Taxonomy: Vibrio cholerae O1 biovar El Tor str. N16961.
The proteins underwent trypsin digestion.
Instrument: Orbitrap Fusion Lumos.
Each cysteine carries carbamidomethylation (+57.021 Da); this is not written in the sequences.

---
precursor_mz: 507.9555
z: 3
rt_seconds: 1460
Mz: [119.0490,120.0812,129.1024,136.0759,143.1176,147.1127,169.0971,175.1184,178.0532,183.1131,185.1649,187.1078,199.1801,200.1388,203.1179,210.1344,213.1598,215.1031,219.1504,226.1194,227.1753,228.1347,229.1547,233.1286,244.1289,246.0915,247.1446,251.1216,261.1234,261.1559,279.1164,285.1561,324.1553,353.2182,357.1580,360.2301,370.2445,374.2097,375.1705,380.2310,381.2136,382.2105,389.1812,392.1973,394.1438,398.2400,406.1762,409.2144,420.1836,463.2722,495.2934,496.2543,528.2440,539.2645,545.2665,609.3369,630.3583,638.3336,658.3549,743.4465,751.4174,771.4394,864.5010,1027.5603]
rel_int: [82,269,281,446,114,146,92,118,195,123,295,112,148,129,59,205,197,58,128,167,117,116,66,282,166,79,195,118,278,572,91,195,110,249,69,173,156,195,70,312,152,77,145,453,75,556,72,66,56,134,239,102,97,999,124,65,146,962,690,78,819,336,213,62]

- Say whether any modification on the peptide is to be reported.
  None to report.

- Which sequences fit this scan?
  {"QVGIPYIIVFMNK": "99%"}

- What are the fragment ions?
  147.1127 (y1), 261.1559 (y2), 392.1973 (y3), 539.2645 (y4), 638.3336 (y5), 751.4174 (y6), 864.5010 (y7), 1027.5603 (y8), 228.1347 (b2), 285.1561 (b3), 398.2400 (b4), 495.2934 (b5), 658.3549 (b6), 771.4394 (b7), 129.1024 (y1-H2O), 244.1289 (y2-NH3), 375.1705 (y3-NH3), 380.2310 (b4-H2O), 381.2136 (b4-NH3), 200.1388 (a2), 370.2445 (a4), 630.3583 (a6), 743.4465 (a7), 185.1649 (internal-IV-CO), 199.1801 (internal-II-CO), 213.1598 (internal-IV), 219.1504 (internal-VF-CO), 227.1753 (internal-II), 233.1286 (internal-PY-CO), 246.0915 (internal-MN), 247.1446 (internal-VF), 251.1216 (internal-FM-CO), 261.1234 (internal-PY), 279.1164 (internal-FM), 360.2301 (internal-IVF), 374.2097 (internal-IPY), 120.0812 (Imm-F), 136.0759 (Imm-Y)

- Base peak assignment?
  m/z 539.2645 is due to y4, that is, the last 4 residues (FMNK), charge 1+.